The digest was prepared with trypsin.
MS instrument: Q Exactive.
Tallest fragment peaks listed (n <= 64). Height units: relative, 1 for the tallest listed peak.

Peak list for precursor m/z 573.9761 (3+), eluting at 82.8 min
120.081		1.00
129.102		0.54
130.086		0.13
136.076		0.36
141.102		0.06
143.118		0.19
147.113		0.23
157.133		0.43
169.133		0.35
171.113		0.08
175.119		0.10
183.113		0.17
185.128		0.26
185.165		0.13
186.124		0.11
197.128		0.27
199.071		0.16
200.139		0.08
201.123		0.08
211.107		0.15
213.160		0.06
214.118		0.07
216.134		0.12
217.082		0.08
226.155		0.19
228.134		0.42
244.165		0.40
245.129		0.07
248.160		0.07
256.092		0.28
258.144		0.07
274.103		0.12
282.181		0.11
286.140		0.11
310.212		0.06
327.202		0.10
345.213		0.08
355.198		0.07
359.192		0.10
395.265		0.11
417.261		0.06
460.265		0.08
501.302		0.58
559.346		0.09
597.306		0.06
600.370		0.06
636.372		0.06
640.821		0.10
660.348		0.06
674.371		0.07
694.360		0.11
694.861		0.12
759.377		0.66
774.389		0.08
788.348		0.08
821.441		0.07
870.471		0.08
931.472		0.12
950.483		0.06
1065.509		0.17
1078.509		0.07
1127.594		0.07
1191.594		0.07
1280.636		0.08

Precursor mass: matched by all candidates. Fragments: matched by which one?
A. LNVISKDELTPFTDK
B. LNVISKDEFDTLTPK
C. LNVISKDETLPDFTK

Candidate B. Matched b and y ion counts: 9 for A, 13 for B and 10 for C.

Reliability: firm, 99%
Matched peaks: imm. F at 120.081 | y1-H2O at 129.102 | b2 at 228.134 | y2 at 244.165 | y1 at 147.113 | y2-H2O at 226.155 | y9 at 1065.509 | b2-NH3 at 211.107 | y1-NH3 at 130.086 | b3 at 327.202 | y11²⁺ at 640.821 | y5 at 559.346 | y11 at 1280.636 | y3 at 345.213 | a2 at 200.139 | y6 at 674.371 | y7 at 821.441 | y10²⁺ at 597.306 | y8 at 950.483